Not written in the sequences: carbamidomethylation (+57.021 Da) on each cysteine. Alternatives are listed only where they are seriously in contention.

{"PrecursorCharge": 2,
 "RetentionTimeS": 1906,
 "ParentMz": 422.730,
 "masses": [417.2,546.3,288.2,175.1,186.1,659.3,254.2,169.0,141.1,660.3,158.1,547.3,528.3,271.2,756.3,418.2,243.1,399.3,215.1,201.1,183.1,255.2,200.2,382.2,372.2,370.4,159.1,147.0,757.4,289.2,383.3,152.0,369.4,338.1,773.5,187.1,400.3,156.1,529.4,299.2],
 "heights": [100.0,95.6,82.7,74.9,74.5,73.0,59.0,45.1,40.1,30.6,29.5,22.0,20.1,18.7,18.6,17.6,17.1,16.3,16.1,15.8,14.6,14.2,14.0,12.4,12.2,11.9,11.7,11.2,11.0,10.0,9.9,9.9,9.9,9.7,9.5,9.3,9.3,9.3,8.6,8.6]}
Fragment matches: 175.1 y1; 288.2 y2; 417.2 y3; 546.3 y4; 659.3 y5; 773.5 y6; 186.1 b2; 299.2 b3; 399.3 y3-H2O; 528.3 y4-H2O; 756.3 y6-NH3; 169.0 b2-NH3; 158.1 a2 or y1-NH3; 271.2 a3 or y2-NH3; 418.2 y3 13C; 529.4 y4-H2O 13C; 547.3 y4 13C; 660.3 y5 13C; 757.4 y6-NH3 13C
Assignment: ANLEELR - 99%
Molecular formula: C35H61N11O13 | Calculated mass: 843.4450 Da | Share of listed intensity explained: 70% | Bonds covered: 6 of 6 | Order taken from the database: none

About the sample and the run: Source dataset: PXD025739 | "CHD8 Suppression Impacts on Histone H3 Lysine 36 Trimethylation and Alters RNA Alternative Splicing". Organism(s): Homo sapiens. Sample details: strain: iPSC-derived neural progenitor line GM8330-8; material: nuclear fraction; treatment: CHD8 immunoprecipitation (antibody NB100-60418, C-terminal); extract: co-immunoprecipitate, in-gel trypsin digest. Cleaved with trypsin. These are HCD spectra acquired on Orbitrap Fusion. Fragments were measured at unit resolution, so match them within 0.5 m/z.